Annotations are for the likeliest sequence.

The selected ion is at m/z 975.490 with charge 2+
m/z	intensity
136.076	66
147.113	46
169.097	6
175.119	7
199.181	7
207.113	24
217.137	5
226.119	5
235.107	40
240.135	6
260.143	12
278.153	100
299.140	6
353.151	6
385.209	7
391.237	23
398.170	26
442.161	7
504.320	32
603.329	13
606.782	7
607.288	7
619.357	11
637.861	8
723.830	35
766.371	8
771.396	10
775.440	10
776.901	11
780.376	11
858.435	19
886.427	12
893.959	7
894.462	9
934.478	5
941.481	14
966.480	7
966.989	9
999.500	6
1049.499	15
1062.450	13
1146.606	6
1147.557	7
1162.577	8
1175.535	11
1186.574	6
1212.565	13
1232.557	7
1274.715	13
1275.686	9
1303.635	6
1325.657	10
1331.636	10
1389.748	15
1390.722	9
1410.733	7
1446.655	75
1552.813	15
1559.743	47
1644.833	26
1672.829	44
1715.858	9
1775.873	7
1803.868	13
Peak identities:
* 147.113 = y1 +K
* 278.153 = y2 +M
* 391.237 = y3 +I
* 504.320 = y4 +L
* 619.357 = y5 +D
* 775.440 = y7 +GV
* 1274.715 = y11
* 637.861 = y11^2+
* 1389.748 = y12 +D
* 1552.813 = y13 +Y
* 776.901 = y13^2+
* 1715.858 = y14 +Y
* 858.435 = y14^2+
* 893.959 = y15^2+ +A
* 235.107 = b2 +YA
* 398.170 = b3 +Y
* 1062.450 = b8
* 1175.535 = b9 +I
* 1232.557 = b10 +G
* 1331.636 = b11 +V
* 1446.655 = b12 +D
* 723.830 = b12^2+
* 1559.743 = b13 +L
* 780.376 = b13^2+
* 1672.829 = b14 +I
* 1803.868 = b15 +M
* 260.143 = y2-H2O
* 207.113 = a2
* 1303.635 = a11
* 1644.833 = a14
* 1775.873 = a15
* 966.480 = parent-H2O^2+
* 966.989 = parent-NH3^2+
* 385.209 = internal-IGVD
* 442.161 = internal-YYD
* 136.076 = Y immonium
* 894.462 = y15^2+ 13C
Leading candidate: YAYYDTERIGVDLIMK [near certain]
Chemical formula: C89H136N20O27S | Intensity explained: 79% | Backbone bonds with an ion: 13 of 15 | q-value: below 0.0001 | Neutral mass: 1948.965 Da | Stretches of unproven order: T6-R8

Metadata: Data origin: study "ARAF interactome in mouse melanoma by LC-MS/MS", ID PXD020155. The specimen is from Mus musculus. Conditions of this sample: strain: NRAS-mutated mouse melanoma cells; material: cultured melanoma cells; medium: HAM F-12 with 10% fetal bovine serum; extract: anti-ARAF immunoprecipitation, on-bead tryptic digest. Proteolytic enzyme: trypsin. Acquisition: HCD on Q Exactive HF-X.